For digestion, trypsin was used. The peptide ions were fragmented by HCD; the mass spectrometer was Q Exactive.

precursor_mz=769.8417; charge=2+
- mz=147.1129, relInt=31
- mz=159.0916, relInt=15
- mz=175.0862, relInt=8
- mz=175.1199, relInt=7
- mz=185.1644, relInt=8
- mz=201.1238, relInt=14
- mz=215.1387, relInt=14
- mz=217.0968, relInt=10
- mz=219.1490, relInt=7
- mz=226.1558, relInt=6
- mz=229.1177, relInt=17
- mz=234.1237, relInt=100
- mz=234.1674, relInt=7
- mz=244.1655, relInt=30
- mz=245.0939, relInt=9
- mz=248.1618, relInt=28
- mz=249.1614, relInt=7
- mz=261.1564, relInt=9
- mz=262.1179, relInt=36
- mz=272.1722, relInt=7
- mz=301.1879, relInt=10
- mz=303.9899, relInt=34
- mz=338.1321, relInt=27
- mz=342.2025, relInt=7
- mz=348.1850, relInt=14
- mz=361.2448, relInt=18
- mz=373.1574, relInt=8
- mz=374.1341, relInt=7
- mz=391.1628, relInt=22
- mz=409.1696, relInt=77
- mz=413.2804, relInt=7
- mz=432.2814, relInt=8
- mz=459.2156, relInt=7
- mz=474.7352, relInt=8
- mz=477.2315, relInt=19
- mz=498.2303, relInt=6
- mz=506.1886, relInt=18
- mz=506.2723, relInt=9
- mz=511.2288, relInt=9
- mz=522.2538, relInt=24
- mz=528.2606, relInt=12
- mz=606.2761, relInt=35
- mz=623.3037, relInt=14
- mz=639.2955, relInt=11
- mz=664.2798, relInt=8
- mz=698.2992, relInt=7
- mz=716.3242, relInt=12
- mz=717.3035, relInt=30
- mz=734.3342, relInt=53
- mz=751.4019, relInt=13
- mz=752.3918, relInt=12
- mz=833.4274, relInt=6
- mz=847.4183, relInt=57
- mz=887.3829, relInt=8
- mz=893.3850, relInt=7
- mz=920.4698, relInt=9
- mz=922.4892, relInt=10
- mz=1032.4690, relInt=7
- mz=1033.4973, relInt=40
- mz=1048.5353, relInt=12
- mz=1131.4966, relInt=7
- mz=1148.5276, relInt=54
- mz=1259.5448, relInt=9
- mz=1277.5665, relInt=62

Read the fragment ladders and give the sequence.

Precursor: m/z 769.8417; charge: 2+; neutral mass: 1537.669 Da.

y series, read from the C-terminus, starting from water plus a proton (19.018):
y1 147.1129: +128.0951 = K
y3 348.1850: +201.0721 = tentatively N + S, order unknown
y4 477.2315: +129.0465 = E
y5 606.2761: +129.0446 = E
y6 734.3342: +128.0581 = Q
y7 847.4183: +113.0841 = L/I
y8 1033.4973: +186.0790 = W
y9 1148.5276: +115.0303 = D
y10 1277.5665: +129.0389 = E
Remainder from the last y ion to MH+: 261.11 = tentatively F + N, order unknown

From the N-terminus, the b series, with one proton (1.007) as its origin:
b2 262.1179: +261.1106 = tentatively F + N, order unknown
b3 391.1628: +129.0449 = E
b4 506.1886: +115.0258 = D

Partial sequence: <gap 261.1106>EDWLQEE<gap 201.0721>K. Mass does not tell L from I, so L stands for either.

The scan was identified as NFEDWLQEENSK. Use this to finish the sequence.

261.1106 Da is NF, whose residues add up to 261.111.
201.0721 Da is NS, whose residues add up to 201.075.
Calculated mass 1537.669 Da; observed 1537.669 Da.

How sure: very high
Peaks accounted for: 147.11 = y(1), 159.09 = immonium W, 234.12 = a(2), 245.09 = b(2)-NH3, 262.12 = b(2), 348.19 = y(3), 374.13 = b(3)-NH3, 391.16 = b(3), 459.22 = y(4)-H2O, 477.23 = y(4), 506.19 = b(4), 606.28 = y(5), 716.32 = y(6)-H2O, 717.30 = y(6)-NH3, 734.33 = y(6), 847.42 = y(7), 1033.50 = y(8), 1131.50 = y(9)-NH3, 1148.53 = y(9), 1259.54 = y(10)-H2O, 1277.57 = y(10)